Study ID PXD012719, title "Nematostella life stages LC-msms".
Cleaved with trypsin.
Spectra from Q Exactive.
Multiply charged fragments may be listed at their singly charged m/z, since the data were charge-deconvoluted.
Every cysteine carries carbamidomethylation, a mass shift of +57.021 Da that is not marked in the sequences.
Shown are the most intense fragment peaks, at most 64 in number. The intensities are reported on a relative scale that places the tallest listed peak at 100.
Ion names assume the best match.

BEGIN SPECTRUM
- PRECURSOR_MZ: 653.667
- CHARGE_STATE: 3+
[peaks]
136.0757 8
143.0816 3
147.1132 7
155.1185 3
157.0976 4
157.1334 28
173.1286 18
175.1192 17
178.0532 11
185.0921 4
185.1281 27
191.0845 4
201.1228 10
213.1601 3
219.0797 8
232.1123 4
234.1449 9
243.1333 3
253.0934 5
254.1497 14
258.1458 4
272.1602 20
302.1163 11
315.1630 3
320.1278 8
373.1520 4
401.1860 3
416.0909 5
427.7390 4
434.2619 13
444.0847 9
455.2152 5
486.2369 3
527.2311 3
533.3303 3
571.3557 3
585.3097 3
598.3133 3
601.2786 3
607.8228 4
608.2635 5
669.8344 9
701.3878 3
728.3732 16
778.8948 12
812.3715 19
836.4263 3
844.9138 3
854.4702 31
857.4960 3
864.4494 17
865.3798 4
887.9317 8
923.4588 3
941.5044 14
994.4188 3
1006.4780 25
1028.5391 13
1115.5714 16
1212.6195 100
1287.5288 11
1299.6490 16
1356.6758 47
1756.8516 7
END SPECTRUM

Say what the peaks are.
147.11: y_1 +K, 234.14: y_2 +S, 434.26: y_4 +SL, 533.33: y_5 +V, 854.47: y_8 +PSH, 427.74: y_8++, 941.50: y_9 +S, 1028.54: y_10 +S, 1115.57: y_11 +S, 1212.62: y_12 +P, 1299.65: y_13 +S, 1356.68: y_14 +G, 728.37: y_15++ +V, 778.89: y_16++ +T, 887.93: y_18++ +SM, 923.46: y_19++ +A, 185.13: b_2 +LA, 272.16: b_3 +S, 669.83: y_14-H2O++, 1756.85: y_18-H2O, 254.15: b_3-H2O, 486.24: b_5-H2O, 585.31: b_6-H2O, 157.13: a_2, 157.10: internal-VG, 173.13: internal-TV-CO, 185.09: internal-SP, 191.08: internal-SM-CO, 201.12: internal-TV, 219.08: internal-SM, 258.15: internal-TVG, 302.12: internal-SMT-H2O, 320.13: internal-SMT

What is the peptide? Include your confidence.
LASMTVGSPSSSPSHVSLSK
Confidence: 99%

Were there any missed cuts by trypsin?
There are none.